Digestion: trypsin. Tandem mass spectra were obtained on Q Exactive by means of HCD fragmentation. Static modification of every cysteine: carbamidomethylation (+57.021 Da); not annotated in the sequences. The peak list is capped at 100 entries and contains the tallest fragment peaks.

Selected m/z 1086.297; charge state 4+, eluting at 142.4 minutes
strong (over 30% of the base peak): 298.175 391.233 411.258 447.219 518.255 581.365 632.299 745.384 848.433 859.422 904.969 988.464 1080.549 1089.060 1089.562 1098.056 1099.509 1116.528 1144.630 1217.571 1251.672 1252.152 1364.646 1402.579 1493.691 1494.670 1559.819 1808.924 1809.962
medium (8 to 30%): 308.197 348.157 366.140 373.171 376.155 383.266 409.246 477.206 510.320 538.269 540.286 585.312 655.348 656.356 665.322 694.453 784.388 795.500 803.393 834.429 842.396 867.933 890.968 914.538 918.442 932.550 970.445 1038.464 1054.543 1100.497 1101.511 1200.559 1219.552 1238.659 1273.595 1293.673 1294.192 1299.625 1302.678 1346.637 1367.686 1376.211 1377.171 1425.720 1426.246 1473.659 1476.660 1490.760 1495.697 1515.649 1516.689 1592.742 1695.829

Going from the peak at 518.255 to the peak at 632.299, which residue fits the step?
They sit 114.044 apart, and that matches asparagine (N) (residue mass 114.043).

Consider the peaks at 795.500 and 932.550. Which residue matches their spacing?
Observed 137.050, residue mass 137.059, matched to histidine (H).

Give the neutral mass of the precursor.
A neutral mass of 4341.159 Da follows from (m/z − 1.00728) × 4.

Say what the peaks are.
b3 298.175
int(PPI) 308.197
int(TM[Oxidation]V) 348.157
y3-NH3 373.171
int(M[Oxidation]VE) 376.155
a4 383.266
int(PPIT) 409.246
b4 411.258
y4 447.219
b5 510.320
y5 518.255
b6 581.365
y6 632.299
int(PPITM[Oxidation]V) 655.348
int(PTSEHL) 665.322
b7 694.453
y7 745.384
b8 795.500
y8-NH3 842.396
b16²⁺ 848.433
y8 859.422
b17²⁺ 904.969
b9-H2O 914.538
b9 932.550
y9-H2O 970.445
y9 988.464
b20²⁺ 1054.543
b21-H2O²⁺ 1089.060
b21-H2O²⁺ iso1 1089.562
b21²⁺ 1098.056
y10-NH3 1099.509
y10 1116.528
b11 1144.630
y11-NH3 1200.559
y11 1217.571
b24²⁺ 1251.672
y12-H2O 1346.637
y12 1364.646
y13-NH3 1476.660
y13 1493.691
y14 1592.742
b17 1808.924

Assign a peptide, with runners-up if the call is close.
SPLLVAITHPDPTSEHLPTTSPPITM[Oxidation]VEFTQENLNAGQDK
Conf.: 0.99
Lower-ranked matches: -

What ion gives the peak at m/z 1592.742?
The m/z 1592.742 peak is y14, meaning the last 14 residues (VEFTQENLNAGQDK), charge 1+.

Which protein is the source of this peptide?
Isoform 4 of Microtubule-associated protein 4 (Map4, P27546-4), residues 230 to 269; the same sequence is also encoded elsewhere (other genes: 1).